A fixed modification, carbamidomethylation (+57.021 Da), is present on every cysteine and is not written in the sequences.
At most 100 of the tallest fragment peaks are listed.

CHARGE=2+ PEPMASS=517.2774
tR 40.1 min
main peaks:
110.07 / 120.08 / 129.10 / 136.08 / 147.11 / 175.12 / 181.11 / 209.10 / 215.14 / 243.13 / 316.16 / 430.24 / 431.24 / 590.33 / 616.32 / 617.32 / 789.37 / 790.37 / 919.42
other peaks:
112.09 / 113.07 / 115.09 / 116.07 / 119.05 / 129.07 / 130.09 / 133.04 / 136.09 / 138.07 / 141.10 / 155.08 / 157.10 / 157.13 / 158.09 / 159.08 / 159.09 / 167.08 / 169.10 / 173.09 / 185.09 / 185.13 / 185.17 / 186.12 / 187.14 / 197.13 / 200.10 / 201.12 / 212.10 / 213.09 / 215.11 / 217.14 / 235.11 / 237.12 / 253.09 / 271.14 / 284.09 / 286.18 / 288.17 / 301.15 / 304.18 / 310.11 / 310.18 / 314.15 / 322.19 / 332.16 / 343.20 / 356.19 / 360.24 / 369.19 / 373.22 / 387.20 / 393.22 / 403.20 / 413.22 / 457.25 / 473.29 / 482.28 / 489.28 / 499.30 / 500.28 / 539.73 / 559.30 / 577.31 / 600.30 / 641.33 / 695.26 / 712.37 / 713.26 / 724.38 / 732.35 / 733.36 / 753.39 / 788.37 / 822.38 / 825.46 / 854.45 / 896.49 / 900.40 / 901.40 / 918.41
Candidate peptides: {"HAIAPSFYK": "99%"}
Formula: C50H72N12O12
Mass error: +0.9 ppm
Intensity explained: 32%
Protein match: Extra-cytoplasmic Solute Receptor (bug, Q1LJK7)
Observed mass: 1032.540 Da
Cleavage: one end was not made by the enzyme
Fragment assignments: {"110.07": "Imm-H", "120.08": "Imm-F", "129.10": "y1-H2O", "130.09": "y1-NH3", "136.08": "Imm-Y", "147.11": "y1", "181.11": "a2", "209.10": "b2", "304.18": "b3-H2O", "310.18": "y2", "314.15": "int PSF-H2O", "322.19": "b3", "332.16": "int PSF", "393.22": "b4", "403.20": "int APSF", "457.25": "y3", "559.30": "b6-H2O", "577.31": "b6", "641.33": "y5", "712.37": "y6", "724.38": "b7", "825.46": "y7", "896.49": "y8"}

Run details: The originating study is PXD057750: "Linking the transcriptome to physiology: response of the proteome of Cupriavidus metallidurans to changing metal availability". Sample origin: Cupriavidus metallidurans CH34. Digestion enzyme: trypsin. Spectra were acquired by HCD fragmentation; the instrument was Orbitrap Exploris 480.